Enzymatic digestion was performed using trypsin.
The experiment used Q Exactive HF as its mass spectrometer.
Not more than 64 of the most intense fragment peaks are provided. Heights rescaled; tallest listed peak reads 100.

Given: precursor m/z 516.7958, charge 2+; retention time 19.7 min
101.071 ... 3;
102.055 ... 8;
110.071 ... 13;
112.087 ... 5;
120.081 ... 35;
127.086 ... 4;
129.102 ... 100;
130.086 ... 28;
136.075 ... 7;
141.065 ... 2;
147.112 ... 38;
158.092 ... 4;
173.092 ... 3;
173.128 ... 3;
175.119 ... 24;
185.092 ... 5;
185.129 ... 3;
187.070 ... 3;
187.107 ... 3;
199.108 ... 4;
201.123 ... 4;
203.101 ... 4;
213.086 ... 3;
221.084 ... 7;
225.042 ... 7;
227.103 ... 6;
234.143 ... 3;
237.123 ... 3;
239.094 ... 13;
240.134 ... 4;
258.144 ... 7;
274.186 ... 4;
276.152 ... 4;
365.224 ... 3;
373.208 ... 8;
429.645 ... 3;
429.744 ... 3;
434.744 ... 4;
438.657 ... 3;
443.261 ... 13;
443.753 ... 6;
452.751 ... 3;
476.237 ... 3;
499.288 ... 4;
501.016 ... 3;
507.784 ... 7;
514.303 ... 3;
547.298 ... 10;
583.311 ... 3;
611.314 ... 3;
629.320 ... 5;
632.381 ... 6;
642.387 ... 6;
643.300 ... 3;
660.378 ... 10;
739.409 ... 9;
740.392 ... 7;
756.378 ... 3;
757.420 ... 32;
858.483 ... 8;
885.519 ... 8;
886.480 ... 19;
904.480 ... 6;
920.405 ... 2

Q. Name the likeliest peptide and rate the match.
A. FKDRLPEK (prob. 0.99)

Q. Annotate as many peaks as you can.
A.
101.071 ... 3 [?];
102.055 ... 8 [immonium E];
110.071 ... 13 [?];
112.087 ... 5 [immonium R-NH3];
120.081 ... 35 [immonium F];
127.086 ... 4 [?];
129.102 ... 100 [y1-H2O];
130.086 ... 28 [y1-NH3];
136.075 ... 7 [?];
141.065 ... 2 [?];
147.112 ... 38 [y1];
158.092 ... 4 [?];
173.092 ... 3 [?];
173.128 ... 3 [?];
175.119 ... 24 [?];
185.092 ... 5 [?];
185.129 ... 3 [?];
187.070 ... 3 [?];
187.107 ... 3 [?];
199.108 ... 4 [int(PE-CO)];
201.123 ... 4 [?];
203.101 ... 4 [?];
213.086 ... 3 [?];
221.084 ... 7 [?];
225.042 ... 7 [?];
227.103 ... 6 [int(PE)];
234.143 ... 3 [?];
237.123 ... 3 [?];
239.094 ... 13 [?];
240.134 ... 4 [?];
258.144 ... 7 [y2-H2O];
274.186 ... 4 [?];
276.152 ... 4 [y2];
365.224 ... 3 [?];
373.208 ... 8 [y3];
429.645 ... 3 [?];
429.744 ... 3 [?];
434.744 ... 4 [b7-H2O 2+];
438.657 ... 3 [?];
443.261 ... 13 [y7 2+];
443.753 ... 6 [?];
452.751 ... 3 [?];
476.237 ... 3 [?];
499.288 ... 4 [?];
501.016 ... 3 [?];
507.784 ... 7 [prec-H2O 2+];
514.303 ... 3 [?];
547.298 ... 10 [b4];
583.311 ... 3 [?];
611.314 ... 3 [?];
629.320 ... 5 [?];
632.381 ... 6 [?];
642.387 ... 6 [y5];
643.300 ... 3 [?];
660.378 ... 10 [b5];
739.409 ... 9 [y6-H2O];
740.392 ... 7 [y6-NH3];
756.378 ... 3 [?];
757.420 ... 32 [y6];
858.483 ... 8 [a7];
885.519 ... 8 [y7];
886.480 ... 19 [b7];
904.480 ... 6 [?];
920.405 ... 2 [?]